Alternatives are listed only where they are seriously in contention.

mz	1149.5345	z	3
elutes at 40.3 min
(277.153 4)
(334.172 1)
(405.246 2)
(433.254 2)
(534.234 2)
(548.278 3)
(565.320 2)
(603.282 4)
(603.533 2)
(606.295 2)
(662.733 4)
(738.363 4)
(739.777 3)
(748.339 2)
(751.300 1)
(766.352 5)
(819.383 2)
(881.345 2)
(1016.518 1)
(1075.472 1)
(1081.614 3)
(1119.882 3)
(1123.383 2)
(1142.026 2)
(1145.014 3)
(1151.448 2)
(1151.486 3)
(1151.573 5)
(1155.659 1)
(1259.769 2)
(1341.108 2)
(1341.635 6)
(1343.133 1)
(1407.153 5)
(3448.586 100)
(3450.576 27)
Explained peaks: 1142.026 is y20^2+, 1341.108 is y24^2+, 277.153 is b2, 334.172 is b3, 548.278 is b5, 766.352 is b7, 748.339 is b7-H2O, 1075.472 is b10-H2O
Candidate: LYGVDSMPETAENVATDYGVNREDQDAFALR
Assignment confidence: low
Measured neutral mass: 3445.582 Da

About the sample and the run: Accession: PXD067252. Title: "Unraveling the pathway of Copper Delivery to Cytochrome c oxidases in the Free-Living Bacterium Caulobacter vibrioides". Organism: Caulobacter vibrioides NA1000. Recorded for this sample: strain: NA1000; material: whole cells. Proteolysis was carried out with trypsin. The instrument in this experiment was timsTOF Pro.